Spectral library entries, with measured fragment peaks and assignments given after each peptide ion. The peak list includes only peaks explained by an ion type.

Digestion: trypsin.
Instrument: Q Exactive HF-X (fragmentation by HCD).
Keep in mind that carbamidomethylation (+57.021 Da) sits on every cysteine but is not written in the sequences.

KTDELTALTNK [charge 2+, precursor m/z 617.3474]
101.109 5 = a1
129.104 100 = y1-H2O
130.088 9 = y1-NH3
147.115 17 = y1
185.130 4 = int AL
212.142 4 = b2-H2O
213.126 3 = b2-NH3
230.153 8 = b2
243.148 2 = y2-H2O
244.132 8 = y2-NH3
261.159 22 = y2
327.171 5 = b3-H2O
345.181 11 = b3
346.130 3 = int TDE
362.208 19 = y3
459.213 3 = int TDEL
474.226 3 = b4
475.294 9 = y4
546.332 9 = y5
587.310 5 = b5
608.341 15 = p-H2O++
608.836 23 = p-NH3++
647.381 15 = y6
670.350 2 = b6-H2O
688.365 4 = b6
741.391 3 = b7-H2O
742.372 2 = b7-NH3
759.397 9 = b7
854.470 3 = b8-H2O
872.484 11 = b8
889.510 8 = y8
955.527 4 = b9-H2O
973.536 6 = b9
986.533 2 = y9-H2O
1004.538 18 = y9
1087.578 7 = b10
1088.567 6 = y10-NH3
1105.588 27 = y10
Estimated confidence: 99%

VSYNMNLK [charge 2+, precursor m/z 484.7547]
104.055 12 = imm(M)
129.104 44 = y1-H2O
130.088 21 = y1-NH3
136.078 81 = imm(Y)
147.115 39 = y1
159.115 68 = a2
169.100 8 = b2-H2O
187.110 39 = b2
228.138 9 = int NL
246.094 16 = int NM
260.200 14 = y2
278.117 14 = int YN
357.217 11 = y3-NH3
360.137 11 = int NMN
365.150 11 = int SYN
374.245 23 = y3
505.287 28 = y4
523.202 9 = int YNMN
602.308 10 = y5-NH3
619.333 48 = y5
782.397 74 = y6
851.420 9 = y7-H2O
852.406 8 = y7-NH3
869.429 100 = y7
Estimated confidence: 99%

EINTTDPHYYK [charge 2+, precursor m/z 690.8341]
102.057 6 = a1
110.073 3 = imm(H)
129.104 18 = y1-H2O
130.088 7 = y1-NH3
136.078 5 = imm(Y)
147.115 18 = y1
188.106 9 = int NT-CO
198.090 3 = int NT-H2O
215.142 91 = a2
216.101 14 = int NT
225.126 17 = b2-H2O
228.139 3 = int IN
235.122 16 = int PH
243.137 18 = b2
310.180 20 = y2
339.171 18 = b3-H2O
354.185 3 = y5++
357.183 8 = b3
398.188 8 = int PHY
440.220 8 = b4-H2O
473.246 21 = y3
503.742 3 = y8-H2O++
512.750 4 = y8++
560.766 9 = y9-H2O++
561.258 14 = y9-NH3++
569.770 7 = y9++
610.306 8 = y4
681.829 7 = p-H2O++
707.361 100 = y5
822.387 15 = y6
890.414 3 = b8-H2O
923.439 26 = y7
1024.489 20 = y8
1120.520 4 = y9-H2O
1121.507 8 = y9-NH3
1138.532 36 = y9
Estimated confidence: 99%